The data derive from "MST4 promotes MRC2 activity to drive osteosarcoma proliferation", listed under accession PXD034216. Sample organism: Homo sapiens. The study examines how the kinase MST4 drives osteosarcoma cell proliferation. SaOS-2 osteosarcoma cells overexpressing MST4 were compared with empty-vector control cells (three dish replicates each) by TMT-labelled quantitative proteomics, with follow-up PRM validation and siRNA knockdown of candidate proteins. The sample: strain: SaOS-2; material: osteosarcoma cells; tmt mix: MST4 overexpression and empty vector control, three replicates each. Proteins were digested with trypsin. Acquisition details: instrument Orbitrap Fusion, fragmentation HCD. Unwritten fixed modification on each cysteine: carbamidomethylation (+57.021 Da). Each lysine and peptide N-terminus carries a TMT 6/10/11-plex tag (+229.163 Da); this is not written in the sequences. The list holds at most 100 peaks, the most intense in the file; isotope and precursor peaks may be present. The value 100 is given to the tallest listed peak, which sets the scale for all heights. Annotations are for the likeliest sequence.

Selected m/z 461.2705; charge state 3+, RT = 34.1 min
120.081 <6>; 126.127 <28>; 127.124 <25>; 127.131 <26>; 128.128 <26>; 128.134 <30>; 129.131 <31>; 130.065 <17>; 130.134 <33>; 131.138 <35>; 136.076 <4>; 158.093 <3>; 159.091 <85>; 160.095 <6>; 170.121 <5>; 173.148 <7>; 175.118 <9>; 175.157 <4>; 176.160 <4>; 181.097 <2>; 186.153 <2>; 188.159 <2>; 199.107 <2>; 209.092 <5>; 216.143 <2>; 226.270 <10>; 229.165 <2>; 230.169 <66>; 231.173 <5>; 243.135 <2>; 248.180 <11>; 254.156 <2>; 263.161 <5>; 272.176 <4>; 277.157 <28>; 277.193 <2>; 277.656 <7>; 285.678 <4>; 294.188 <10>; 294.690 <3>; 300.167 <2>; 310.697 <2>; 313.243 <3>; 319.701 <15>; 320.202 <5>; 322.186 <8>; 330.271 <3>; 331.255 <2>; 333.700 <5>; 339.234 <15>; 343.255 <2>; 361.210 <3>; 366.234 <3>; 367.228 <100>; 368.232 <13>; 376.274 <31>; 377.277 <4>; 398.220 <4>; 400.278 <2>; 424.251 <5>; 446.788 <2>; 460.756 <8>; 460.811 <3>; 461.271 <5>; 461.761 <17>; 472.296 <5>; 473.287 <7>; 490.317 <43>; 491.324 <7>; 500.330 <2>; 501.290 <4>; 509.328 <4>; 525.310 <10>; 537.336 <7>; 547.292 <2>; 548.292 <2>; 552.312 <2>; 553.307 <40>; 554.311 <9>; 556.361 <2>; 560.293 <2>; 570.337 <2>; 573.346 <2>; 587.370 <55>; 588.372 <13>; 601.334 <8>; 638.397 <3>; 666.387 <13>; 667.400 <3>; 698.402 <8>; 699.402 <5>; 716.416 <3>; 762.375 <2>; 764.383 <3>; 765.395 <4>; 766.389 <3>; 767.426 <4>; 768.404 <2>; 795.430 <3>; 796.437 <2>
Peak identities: 376.274 y1, 490.317 y2, 587.370 y3, 294.188 y3²⁺, 716.416 y4, 367.228 b1, 553.307 b2, 277.157 b2²⁺, 666.387 b3, 333.700 b3²⁺, 795.430 b4, 398.220 b4²⁺, 473.287 y2-NH3, 570.337 y3-NH3, 285.678 y3-NH3²⁺, 698.402 y4-H2O, 339.234 a1, 525.310 a2, 638.397 a3, 461.271 precursor³⁺, 243.135 internal LE, 159.091 immonium W, 230.169 whole tag, 126.127 reporter ion, 127.124 reporter ion, 127.131 reporter ion, 128.128 reporter ion, 128.134 reporter ion, 129.131 reporter ion, 130.134 reporter ion, 131.138 reporter ion, 160.095 immonium W M+1, 231.173 whole tag M+1, 277.656 b2²⁺ M+1, 294.690 y3²⁺ M+1, 368.232 b1 M+1, 377.277 y1 M+1, 491.324 y2 M+1, 554.311 b2 M+1, 588.372 y3 M+1, 699.402 y4-H2O M+1, 796.437 b4 M+1
Ranking: {"HWLEPNK": "99%"}
PTMs: only the fixed ones
Molecular formula: C59[13C]8H102N14[15N]2O15
Mass error: -1.7 ppm
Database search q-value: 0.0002
Measured neutral mass: 1380.790 Da